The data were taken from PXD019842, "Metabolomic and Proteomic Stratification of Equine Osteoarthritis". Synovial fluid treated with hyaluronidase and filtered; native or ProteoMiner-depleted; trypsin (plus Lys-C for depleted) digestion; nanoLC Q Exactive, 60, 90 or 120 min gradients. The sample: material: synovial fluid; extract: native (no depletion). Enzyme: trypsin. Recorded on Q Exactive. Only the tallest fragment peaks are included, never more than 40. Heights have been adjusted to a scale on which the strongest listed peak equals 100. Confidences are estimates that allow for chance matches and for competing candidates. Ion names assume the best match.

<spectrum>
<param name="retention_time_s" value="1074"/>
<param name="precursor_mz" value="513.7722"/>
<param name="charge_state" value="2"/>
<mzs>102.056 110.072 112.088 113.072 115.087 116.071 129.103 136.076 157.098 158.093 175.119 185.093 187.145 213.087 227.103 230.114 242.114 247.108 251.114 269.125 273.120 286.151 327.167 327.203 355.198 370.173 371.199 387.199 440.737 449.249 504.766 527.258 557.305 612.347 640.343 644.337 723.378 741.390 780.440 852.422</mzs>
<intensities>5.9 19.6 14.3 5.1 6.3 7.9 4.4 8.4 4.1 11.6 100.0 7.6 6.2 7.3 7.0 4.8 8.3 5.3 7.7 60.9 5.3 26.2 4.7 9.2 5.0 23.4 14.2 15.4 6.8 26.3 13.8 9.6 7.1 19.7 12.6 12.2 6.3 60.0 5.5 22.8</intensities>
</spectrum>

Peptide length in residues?
Length: 9 residues.

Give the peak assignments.
175.119 y1 +R | 387.199 y3 +PD | 557.305 y5 +GI | 644.337 y6 +S | 741.390 y7 +P | 371.199 y7^2 | 449.249 y8^2 +R | 286.151 b2 +ER | 527.258 b5 +PSG | 640.343 b6 +I | 852.422 b8 +PD | 158.093 y1-NH3 | 273.120 y2-NH3 | 370.173 y3-NH3 | 723.378 y7-H2O | 440.737 y8-NH3^2 | 269.125 b2-NH3 | 102.056 a1 | 612.347 a6 | 504.766 p-H2O^2 | 157.098 internal PS-CO | 185.093 internal PS | 213.087 internal PD | 242.114 internal PSG | 355.198 internal PSGI | 112.088 immonium R-NH3

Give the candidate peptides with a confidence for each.
ERPSGIPDR - 99%

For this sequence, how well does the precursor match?
+4.3 ppm, based on a calculated m/z of 513.7700.

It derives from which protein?
Immmunoglobulin lambda light chain variable region (IGL, A0A0A1E417), residues 71 to 79.

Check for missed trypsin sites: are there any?
No, none.